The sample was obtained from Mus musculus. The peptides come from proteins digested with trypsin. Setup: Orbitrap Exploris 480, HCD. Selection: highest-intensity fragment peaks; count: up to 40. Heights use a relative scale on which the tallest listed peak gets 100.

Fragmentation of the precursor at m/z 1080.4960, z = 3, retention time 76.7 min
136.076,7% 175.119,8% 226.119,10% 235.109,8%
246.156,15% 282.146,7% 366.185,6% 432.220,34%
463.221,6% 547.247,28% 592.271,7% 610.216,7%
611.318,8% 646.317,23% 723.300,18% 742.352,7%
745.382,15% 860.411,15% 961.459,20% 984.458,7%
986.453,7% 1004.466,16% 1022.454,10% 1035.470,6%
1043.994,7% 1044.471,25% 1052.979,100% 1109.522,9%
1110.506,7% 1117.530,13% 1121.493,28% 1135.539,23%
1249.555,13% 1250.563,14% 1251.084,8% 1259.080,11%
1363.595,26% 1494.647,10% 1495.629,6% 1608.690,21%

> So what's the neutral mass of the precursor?
The neutral mass is 3238.466 Da, from (m/z − 1.00728) × 3.

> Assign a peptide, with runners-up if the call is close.
YALDEMPTTLPQGTINMNQC[Carbamidomethyl]TDVVDGEAR (secure)

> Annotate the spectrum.
| m/z | ion |
|---|---|
| 136.076 | immonium Y |
| 175.119 | y1 |
| 226.119 | internal-PQ |
| 235.109 | b2 |
| 246.156 | y2 |
| 432.220 | y4 |
| 463.221 | b4 |
| 547.247 | y5 |
| 592.271 | b5 |
| 611.318 | internal-PQGTIN |
| 646.317 | y6 |
| 723.300 | b6 |
| 745.382 | y7 |
| 860.411 | y8 |
| 961.459 | y9 |
| 1004.466 | y18 2+ |
| 1022.454 | b9 |
| 1044.471 | y19-NH3 2+ |
| 1052.979 | y19 2+ |
| 1109.522 | y20 2+ |
| 1117.530 | b10-H2O |
| 1121.493 | y10 |
| 1135.539 | b10 |
| 1249.555 | y11 |
| 1250.563 | y23-NH3 2+ |
| 1259.080 | y23 2+ |
| 1363.595 | y12 |
| 1494.647 | y13 |
| 1608.690 | y14 |